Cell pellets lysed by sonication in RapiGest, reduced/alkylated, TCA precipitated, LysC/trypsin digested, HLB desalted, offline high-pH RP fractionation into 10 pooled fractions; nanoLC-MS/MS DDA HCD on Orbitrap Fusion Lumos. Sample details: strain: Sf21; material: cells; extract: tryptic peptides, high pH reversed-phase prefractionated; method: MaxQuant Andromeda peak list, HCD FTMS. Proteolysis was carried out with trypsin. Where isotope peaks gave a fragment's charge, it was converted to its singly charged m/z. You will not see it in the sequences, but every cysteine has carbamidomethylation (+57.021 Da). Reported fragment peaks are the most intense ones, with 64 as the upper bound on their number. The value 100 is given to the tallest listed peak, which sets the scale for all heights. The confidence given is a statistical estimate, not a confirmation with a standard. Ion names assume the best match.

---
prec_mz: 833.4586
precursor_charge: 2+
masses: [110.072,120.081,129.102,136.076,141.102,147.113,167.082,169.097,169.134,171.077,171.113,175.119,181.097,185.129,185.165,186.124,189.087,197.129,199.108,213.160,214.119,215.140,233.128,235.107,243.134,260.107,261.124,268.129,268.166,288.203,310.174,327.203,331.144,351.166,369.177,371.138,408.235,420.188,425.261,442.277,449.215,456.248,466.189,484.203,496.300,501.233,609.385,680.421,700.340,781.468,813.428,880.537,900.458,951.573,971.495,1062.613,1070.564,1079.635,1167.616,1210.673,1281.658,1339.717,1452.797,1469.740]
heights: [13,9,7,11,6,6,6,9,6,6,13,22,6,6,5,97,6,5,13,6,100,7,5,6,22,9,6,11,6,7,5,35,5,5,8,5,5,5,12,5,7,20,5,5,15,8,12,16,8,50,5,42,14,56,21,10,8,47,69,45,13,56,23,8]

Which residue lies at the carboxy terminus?
Arginine, i.e. R.

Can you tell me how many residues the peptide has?
It has 15 residues.

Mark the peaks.
y1 at 175.119 | y2 at 288.203 | y3 at 425.261 | y4 at 496.300 | y5 at 609.385 | y6 at 680.421 | y7 at 781.468 | y8 at 880.537 | y9 at 951.573 | y10 at 1079.635 | y11 at 1210.673 | y12 at 1339.717 | y13 at 1452.797 | b2 at 214.119 | b3 at 327.203 | b4 at 456.248 | y3-NH3 at 408.235 | y10-NH3 at 1062.613 | b3-NH3 at 310.174 | a2 at 186.124 | int(AV) at 171.113 | int(AL) at 185.129 | int(VI-CO) at 185.165 | int(VI) at 213.160 | int(IE-CO) at 215.140 | int(IE) at 243.134 | int(MQ) at 260.107 | int(MQA) at 331.144 | immonium H at 110.072

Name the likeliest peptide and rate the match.
NVIEMQAVTALAHLR (99%)

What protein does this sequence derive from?
Nucleolar GTP-binding protein 1 (LOC118279740, A0A9R0E2Y3, Spodoptera frugiperda), residues 234 to 248 (other genes whose proteins hold it: 3).

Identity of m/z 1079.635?
The peak at m/z 1079.635 is y10: the last 10 residues (QAVTALAHLR), charge 1+.